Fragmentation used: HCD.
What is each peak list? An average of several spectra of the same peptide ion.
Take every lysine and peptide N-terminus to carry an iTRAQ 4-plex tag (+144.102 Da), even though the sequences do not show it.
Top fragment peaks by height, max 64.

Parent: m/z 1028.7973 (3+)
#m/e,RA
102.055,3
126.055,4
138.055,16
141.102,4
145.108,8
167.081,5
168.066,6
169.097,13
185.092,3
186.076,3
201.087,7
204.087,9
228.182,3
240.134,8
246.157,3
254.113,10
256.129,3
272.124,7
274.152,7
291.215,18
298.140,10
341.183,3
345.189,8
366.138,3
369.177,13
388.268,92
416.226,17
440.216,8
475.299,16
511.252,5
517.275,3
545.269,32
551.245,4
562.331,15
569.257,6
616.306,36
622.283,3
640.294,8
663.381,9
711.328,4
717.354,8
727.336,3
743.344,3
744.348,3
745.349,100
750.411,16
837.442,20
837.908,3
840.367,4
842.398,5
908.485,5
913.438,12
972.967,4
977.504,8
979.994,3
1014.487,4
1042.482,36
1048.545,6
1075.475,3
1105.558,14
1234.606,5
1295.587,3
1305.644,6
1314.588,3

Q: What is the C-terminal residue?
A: Lysine, written K.

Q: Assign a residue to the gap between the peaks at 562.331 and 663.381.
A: The difference is 101.050, which corresponds to threonine (T), residue mass 101.048.

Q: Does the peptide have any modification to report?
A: The answer is yes: phosphorylation on S21.

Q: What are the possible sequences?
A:
- EAAEAEPAEPSSPAAEAEGAS[+79.9663]ASSTSSPK 0.99

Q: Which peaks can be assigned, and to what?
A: imm(E) (102.055) | internal-PA-CO (141.102) | tag ion (145.108) | internal-PS-H2O (167.081) | internal-PA (169.097) | internal-PS (185.092) | internal-AE (201.087) | internal-PAA (240.134) | a1 (246.157) | internal-AAE-H2O (254.113) | internal-SPA (256.129) | internal-AAE (272.124) | b1 (274.152) | y1 (291.215) | internal-AEP (298.140) | b2 (345.189) | internal-AEPA (369.177) | y2 (388.268) | b3 (416.226) | internal-PSSPA (440.216) | y3 (475.299) | internal-PSSPAA (511.252) | a4 (517.275) | b4 (545.269) | y4 (562.331) | internal-PAEPSS (569.257) | b5 (616.306) | y5 (663.381) | a6 (717.354) | b6-H2O (727.336) | b6 (745.349) | y6 (750.411) | y7 (837.442) | b7 (842.398) | y8 (908.485) | b8 (913.438) | y20-H3PO4++ (972.967) | y9-H3PO4 (977.504) | a9 (1014.487) | b9 (1042.482) | y10-H3PO4 (1048.545) | y9 (1075.475) | y11-H3PO4 (1105.558) | y12-H3PO4 (1234.606) | b12-H2O (1295.587) | y13-H3PO4 (1305.644)

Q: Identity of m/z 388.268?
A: m/z 388.268 represents y2, namely the last 2 residues (PK), charge 1+.

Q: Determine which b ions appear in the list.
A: b1, b2, b3, b4, b5, b6, b7, b8 and b9.

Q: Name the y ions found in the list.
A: y1, y2, y3, y4, y5, y6, y7, y8 and y9.